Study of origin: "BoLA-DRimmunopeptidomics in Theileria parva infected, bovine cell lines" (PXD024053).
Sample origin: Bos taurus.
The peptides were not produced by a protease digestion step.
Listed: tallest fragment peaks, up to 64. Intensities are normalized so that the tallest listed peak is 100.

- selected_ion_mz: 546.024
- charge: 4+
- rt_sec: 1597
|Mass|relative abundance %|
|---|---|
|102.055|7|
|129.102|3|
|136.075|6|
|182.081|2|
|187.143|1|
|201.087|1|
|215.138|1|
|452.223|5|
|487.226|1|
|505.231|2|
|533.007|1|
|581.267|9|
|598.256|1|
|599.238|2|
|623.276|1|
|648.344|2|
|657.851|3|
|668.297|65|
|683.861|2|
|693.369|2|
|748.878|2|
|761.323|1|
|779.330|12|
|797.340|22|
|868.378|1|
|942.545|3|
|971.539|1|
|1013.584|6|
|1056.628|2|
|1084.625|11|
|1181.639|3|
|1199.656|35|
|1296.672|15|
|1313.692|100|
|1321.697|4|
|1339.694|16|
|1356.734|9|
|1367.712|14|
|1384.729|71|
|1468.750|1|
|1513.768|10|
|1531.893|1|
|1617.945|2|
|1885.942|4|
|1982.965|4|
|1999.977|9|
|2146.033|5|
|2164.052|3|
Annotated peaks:
immonium E 102.055
immonium Y 136.075
y1 182.081
a2 187.143
internal-EA 201.087
b2 215.138
y3 452.223
internal-SERN 487.226
y4 581.267
b11-H2O²⁺ 648.344
y5 668.297
b12-H2O²⁺ 683.861
b13-NH3²⁺ 748.878
y6-H2O 779.330
y6 797.340
y7 868.378
b7 942.545
b8 1013.584
a9 1056.628
b9 1084.625
b10-H2O 1181.639
b10 1199.656
b11-NH3 1296.672
b11 1313.692
a12 1356.734
b12-NH3 1367.712
b12 1384.729
b13 1513.768
b16 1885.942
b17-NH3 1982.965
b17 1999.977
Best hit: ITKRKWEAADNAESERNY
ID confidence: 0.99
Molecular formula: C93H145N29O32; Share of listed intensity explained: 89%; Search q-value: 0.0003; Residues whose order the peaks leave open: I1-T2, K3-E7